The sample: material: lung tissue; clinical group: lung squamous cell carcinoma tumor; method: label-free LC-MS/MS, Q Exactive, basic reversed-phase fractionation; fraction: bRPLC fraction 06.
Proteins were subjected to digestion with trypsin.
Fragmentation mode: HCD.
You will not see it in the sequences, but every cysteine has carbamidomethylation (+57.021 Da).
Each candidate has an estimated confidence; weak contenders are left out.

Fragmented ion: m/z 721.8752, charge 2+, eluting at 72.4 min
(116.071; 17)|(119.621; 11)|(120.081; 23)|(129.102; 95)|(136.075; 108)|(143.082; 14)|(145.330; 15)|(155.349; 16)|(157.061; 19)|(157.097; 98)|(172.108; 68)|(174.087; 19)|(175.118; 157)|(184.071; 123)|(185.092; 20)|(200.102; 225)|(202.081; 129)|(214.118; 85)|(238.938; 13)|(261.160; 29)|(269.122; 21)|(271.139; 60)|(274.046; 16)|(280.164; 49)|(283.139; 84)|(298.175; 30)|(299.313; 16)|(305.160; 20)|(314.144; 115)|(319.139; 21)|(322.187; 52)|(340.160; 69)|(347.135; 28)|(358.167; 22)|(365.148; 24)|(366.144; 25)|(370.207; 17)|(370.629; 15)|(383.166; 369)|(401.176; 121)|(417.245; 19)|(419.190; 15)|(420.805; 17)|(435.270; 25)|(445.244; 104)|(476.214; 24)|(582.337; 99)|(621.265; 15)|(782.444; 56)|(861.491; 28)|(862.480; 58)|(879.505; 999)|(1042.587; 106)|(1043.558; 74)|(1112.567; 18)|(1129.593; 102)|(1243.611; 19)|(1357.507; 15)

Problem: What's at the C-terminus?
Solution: Arginine, i.e. R.

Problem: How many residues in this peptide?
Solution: A total of 12 residues.

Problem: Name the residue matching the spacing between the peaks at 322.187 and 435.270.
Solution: The two peaks differ by 113.083; this matches leucine or isoleucine (L/I), residue mass 113.084.

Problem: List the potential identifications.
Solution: (carb)-GVNSYPSLFIFR
Estimated probability: 99%

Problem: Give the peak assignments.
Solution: 120.08 [imm. F], 136.08 [imm. Y], 157.10 [internal-PS-28], 172.11 [a2], 174.09 [internal-NS-28], 175.12 [y1], 184.07 [internal-NS-18], 185.09 [internal-PS], 200.10 [b2], 202.08 [internal-NS], 214.12 [internal-VN], 261.16 [internal-LF], 280.16 [internal-PSL-18], 298.18 [internal-PSL], 305.16 [y2-17], 314.14 [b3], 322.19 [y2], 383.17 [b4-18], 401.18 [b4], 435.27 [y3], 445.24 [internal-PSLF], 582.34 [y4], 782.44 [y6], 861.49 [y7-18], 862.48 [y7-17], 879.51 [y7], 1112.57 [y9-17], 1129.59 [y9]

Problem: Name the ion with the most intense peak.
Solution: The signal at m/z 879.505 corresponds to y7, namely the last 7 residues (PSLFIFR), charge 1+.

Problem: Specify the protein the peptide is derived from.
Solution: DnaJ homolog subfamily C member 10 (DNAJC10, Q8IXB1), residues 197 to 208.

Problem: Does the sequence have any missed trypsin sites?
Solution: No.

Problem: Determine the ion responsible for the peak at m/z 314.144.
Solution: At m/z 314.144: b3, corresponding to the first 3 residues (GVN), charge 1+.